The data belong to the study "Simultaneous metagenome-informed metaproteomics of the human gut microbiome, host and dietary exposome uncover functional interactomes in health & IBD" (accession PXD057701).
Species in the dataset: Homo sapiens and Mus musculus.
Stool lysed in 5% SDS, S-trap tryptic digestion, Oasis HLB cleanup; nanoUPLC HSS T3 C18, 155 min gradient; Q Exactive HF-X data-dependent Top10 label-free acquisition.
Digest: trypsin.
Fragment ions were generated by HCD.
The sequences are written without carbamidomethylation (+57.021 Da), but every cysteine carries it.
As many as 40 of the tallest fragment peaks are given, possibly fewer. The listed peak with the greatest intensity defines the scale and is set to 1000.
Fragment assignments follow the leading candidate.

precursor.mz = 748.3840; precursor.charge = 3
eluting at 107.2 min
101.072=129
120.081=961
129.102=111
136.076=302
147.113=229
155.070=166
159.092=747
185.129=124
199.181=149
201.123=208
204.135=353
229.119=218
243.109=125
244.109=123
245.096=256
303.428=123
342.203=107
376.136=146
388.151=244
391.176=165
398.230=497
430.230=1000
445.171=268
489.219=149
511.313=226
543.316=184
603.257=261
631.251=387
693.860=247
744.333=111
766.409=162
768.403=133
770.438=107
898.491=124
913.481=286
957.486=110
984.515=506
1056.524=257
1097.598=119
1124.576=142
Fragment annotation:
m/z 147.113: y1
m/z 204.135: y2
m/z 430.230: y4
m/z 543.316: y5
m/z 770.438: y7
m/z 898.491: y8
m/z 693.860: y12++
m/z 388.151: b3
m/z 445.171: b4
m/z 631.251: b5
m/z 744.333: b6
m/z 129.102: y1-H2O
m/z 603.257: a5
m/z 243.109: int QN
m/z 244.109: int GW
m/z 376.136: int PMM[Oxidation]
m/z 391.176: int FGW
m/z 489.219: int IPMM[Oxidation]
m/z 101.072: Q immonium
m/z 120.081: F immonium
m/z 159.092: W immonium
Peptide candidates:
1. [Gln->pyro-Glu]-QEFGWIIPMM[Oxidation]LQNLLPEGK (0.60)
2. [Gln->pyro-Glu]-QEFGWIIPM[Oxidation]MLQNLLPEGK (0.40)
Same sequence; the site is what is uncertain.
Organism: Mus musculus